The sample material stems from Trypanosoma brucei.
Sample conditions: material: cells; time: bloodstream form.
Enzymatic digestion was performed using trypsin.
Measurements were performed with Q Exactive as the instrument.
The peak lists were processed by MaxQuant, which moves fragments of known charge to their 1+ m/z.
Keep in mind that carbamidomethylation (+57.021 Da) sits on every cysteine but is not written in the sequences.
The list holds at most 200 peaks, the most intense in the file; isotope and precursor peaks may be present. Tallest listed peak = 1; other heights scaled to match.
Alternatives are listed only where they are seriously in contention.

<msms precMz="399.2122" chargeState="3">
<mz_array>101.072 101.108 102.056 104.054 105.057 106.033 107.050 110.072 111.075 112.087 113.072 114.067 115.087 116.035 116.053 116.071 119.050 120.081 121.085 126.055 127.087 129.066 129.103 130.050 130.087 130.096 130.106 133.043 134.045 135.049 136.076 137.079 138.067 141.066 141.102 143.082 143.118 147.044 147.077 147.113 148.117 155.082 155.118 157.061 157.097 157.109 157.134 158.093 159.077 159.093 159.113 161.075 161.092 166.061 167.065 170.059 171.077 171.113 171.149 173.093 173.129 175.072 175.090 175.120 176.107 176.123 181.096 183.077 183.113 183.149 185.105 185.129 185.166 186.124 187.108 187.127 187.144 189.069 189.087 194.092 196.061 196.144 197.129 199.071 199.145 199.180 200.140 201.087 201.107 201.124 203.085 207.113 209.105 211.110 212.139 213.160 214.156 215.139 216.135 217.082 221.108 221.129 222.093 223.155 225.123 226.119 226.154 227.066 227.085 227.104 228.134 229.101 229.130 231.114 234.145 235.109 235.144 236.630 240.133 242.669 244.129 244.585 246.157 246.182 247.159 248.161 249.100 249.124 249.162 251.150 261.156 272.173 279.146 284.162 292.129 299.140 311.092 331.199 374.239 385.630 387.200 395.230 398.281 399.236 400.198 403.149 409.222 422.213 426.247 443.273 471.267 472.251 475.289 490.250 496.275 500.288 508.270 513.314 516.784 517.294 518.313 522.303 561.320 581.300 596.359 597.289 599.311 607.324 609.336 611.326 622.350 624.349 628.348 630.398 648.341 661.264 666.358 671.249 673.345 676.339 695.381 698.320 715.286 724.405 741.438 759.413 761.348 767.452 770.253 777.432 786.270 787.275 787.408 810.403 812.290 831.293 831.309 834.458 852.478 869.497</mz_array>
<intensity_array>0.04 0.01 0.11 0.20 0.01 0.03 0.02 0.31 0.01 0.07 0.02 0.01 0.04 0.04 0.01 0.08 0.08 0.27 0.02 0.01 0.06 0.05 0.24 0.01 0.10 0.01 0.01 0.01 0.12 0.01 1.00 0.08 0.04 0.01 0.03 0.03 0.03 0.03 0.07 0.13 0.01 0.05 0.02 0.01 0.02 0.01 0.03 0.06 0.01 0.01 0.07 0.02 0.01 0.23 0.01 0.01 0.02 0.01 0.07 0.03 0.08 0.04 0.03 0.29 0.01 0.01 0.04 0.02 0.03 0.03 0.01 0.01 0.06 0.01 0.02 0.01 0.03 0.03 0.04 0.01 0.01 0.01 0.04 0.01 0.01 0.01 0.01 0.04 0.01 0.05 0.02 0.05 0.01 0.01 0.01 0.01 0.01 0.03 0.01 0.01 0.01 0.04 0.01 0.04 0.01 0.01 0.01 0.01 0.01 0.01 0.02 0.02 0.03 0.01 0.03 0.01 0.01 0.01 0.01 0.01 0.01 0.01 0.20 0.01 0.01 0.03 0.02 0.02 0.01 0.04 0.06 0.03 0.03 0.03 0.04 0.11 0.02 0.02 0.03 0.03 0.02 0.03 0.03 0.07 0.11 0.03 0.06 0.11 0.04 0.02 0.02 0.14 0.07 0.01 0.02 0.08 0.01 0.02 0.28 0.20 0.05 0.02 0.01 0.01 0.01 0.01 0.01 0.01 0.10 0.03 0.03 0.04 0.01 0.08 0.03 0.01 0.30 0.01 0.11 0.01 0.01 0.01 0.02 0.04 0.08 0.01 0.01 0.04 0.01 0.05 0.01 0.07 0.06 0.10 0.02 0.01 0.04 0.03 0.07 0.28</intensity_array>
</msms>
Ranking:
  YYQLRPEAR - 99%
Elemental formula: C54H82N16O15
Share of listed intensity explained: 32%
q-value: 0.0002
Order taken from the database: P6-E7
What each peak is:
m/z 175.12: y1
m/z 246.16: y2
m/z 472.25: y4
m/z 236.63: y4^2
m/z 628.35: y5
m/z 741.44: y6
m/z 869.50: y7
m/z 516.78: y8^2
m/z 157.11: y1-18
m/z 158.09: y1-17
m/z 229.13: y2-17
m/z 611.33: y5-17
m/z 724.41: y6-17
m/z 852.48: y7-17
m/z 426.25: y7-18^2
m/z 508.27: y8-17^2
m/z 299.14: a2
m/z 101.07: imm. Q
m/z 102.06: imm. E
m/z 112.09: imm. R-17
m/z 136.08: imm. Y
m/z 137.08: imm. Y 13C
m/z 176.12: y1 13C
m/z 247.16: y2 13C